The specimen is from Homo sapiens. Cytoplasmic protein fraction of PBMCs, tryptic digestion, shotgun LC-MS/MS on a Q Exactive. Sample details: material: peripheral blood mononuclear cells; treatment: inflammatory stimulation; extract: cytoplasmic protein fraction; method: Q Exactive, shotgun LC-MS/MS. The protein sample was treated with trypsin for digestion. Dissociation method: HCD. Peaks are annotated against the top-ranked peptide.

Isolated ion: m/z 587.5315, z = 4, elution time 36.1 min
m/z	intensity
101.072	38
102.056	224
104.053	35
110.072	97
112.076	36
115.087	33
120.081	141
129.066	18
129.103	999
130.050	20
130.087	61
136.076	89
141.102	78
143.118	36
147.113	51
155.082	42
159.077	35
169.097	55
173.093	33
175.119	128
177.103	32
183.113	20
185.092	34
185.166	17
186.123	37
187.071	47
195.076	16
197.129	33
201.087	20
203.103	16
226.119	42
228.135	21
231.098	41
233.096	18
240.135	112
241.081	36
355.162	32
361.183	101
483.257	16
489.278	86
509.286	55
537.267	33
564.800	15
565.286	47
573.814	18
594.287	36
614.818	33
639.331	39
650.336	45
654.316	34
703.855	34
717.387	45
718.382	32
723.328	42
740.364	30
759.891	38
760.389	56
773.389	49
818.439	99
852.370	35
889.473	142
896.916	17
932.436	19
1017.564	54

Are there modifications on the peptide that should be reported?
No, none.

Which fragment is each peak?
175.119  y_1 +R
361.183  y_3 +GE
489.278  y_4 +K
717.387  y_6 +EV
818.439  y_7 +T
889.473  y_8 +A
1017.564  y_9 +K
509.286  y_9(2+)
573.814  y_10(2+) +E
639.331  y_11(2+) +M
703.855  y_12(2+) +E
896.916  y_16(2+)
932.436  y_17(2+) +A
654.316  y_18(3+) +P
564.800  y_10-H2O(2+)
565.286  y_10-NH3(2+)
241.081  b_2-H2O
185.092  b_3-H2O(2+)
537.267  b_5-H2O
594.287  b_6-H2O
723.328  b_7-H2O
852.370  b_8-H2O
102.056  a_1
231.098  a_2
226.119  int PAG
355.162  int PAGE
104.053  imm(M)

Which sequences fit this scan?
1. EEKPAGEEAEMEKATEVKGER [very strong]

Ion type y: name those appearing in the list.
y1, y3, y4, y6, y7, y8, y9, y10, y11, y12, y16, y17 and y18.

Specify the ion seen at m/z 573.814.
The peak at m/z 573.814 belongs to y_10(2+), i.e. the last 10 residues (EKATEVKGER), charge 2+.

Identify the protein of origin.
CapZ-interacting protein (RCSD1, Q6JBY9), residues 301 to 321.

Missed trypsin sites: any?
2, C-terminal to K13 and K18.